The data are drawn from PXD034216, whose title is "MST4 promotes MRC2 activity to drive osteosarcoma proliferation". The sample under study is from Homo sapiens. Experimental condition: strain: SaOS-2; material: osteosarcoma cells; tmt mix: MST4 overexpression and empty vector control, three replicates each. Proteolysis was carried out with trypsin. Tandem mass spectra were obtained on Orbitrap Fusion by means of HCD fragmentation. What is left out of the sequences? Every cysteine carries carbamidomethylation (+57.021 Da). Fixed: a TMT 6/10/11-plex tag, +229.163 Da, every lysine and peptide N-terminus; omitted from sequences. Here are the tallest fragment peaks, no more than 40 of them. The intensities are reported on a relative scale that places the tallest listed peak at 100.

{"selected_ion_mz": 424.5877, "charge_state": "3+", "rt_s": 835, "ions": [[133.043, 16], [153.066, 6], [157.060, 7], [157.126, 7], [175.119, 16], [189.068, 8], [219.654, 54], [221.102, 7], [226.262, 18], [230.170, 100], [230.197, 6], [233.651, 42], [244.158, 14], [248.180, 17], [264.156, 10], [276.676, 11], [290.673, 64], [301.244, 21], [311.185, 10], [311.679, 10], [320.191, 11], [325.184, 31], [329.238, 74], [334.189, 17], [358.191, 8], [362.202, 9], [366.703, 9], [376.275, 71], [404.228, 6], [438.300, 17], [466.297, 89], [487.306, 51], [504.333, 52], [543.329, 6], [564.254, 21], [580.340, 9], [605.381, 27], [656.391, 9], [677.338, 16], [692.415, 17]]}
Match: VHNSTQK (high, 99%)
PTMs: only the fixed ones
Intensity explained: 70%
Bond coverage: 6 of 6
Protein: Ubiquitin-conjugating enzyme E2 T (UBE2T, Q9NPD8)
Residues: 174-180
Residues whose order the peaks leave open: none
Marked peaks:
- 230.170: intact tag
- 233.651: b2++
- 244.158: y2-NH3++
- 290.673: b3++
- 301.244: a1
- 325.184: b4-H2O++
- 329.238: b1
- 334.189: b4++
- 376.275: y1
- 438.300: a2
- 466.297: b2
- 487.306: y2-NH3
- 504.333: y2
- 580.340: b3
- 605.381: y3
- 692.415: y4